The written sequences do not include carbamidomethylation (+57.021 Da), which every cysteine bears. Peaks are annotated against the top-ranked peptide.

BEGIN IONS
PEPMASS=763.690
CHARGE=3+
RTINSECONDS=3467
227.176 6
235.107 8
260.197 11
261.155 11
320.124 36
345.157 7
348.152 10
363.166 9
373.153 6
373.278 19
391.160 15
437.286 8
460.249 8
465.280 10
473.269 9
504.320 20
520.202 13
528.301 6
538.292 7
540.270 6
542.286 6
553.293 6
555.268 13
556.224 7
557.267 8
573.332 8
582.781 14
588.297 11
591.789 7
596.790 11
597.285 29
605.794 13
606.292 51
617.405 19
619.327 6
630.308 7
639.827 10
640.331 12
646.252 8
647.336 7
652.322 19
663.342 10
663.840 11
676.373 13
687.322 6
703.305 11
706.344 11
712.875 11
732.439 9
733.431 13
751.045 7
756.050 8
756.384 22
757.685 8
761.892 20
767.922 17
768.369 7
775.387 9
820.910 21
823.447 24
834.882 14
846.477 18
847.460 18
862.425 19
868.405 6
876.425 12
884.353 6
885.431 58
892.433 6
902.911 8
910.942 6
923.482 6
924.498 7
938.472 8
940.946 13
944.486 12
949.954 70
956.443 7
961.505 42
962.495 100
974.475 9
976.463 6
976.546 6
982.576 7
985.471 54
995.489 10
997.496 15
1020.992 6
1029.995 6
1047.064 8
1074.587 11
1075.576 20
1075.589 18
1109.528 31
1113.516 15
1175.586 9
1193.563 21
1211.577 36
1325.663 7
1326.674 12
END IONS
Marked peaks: 261.155 -> y2, 647.336 -> y6, 1113.516 -> y10, 557.267 -> y10++, 1325.663 -> y12, 663.342 -> y12++, 712.875 -> y13++, 820.910 -> y15++, 885.431 -> y16++, 949.954 -> y17++, 985.471 -> y18++, 706.344 -> y19+++, 320.124 -> b3, 391.160 -> b4, 520.202 -> b5, 630.308 -> y6-NH3, 876.425 -> y16-H2O++, 940.946 -> y17-H2O++, 976.463 -> y18-H2O++, 373.153 -> b4-H2O, 363.166 -> a4, 757.685 -> precursor-H2O+++, 663.840 -> y12++ isotope
Proposed peptide: GDFAEEDTVLVDVDHLASDNK (confidence 90%)
Calculated mass: 2288.0445 Da
Intensity explained: 28%
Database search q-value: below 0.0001
Order not fixed by the main ion series: G1-D2, D7-T8, L10-V11, D12-H15, L16-D19, N20-K21

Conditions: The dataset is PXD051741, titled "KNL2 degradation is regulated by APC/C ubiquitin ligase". Sample species: Arabidopsis thaliana. Sample conditions: extract: IgG bead affinity purification, in-gel tryptic digest. The proteins had been digested by trypsin. Instrument of acquisition: maXis.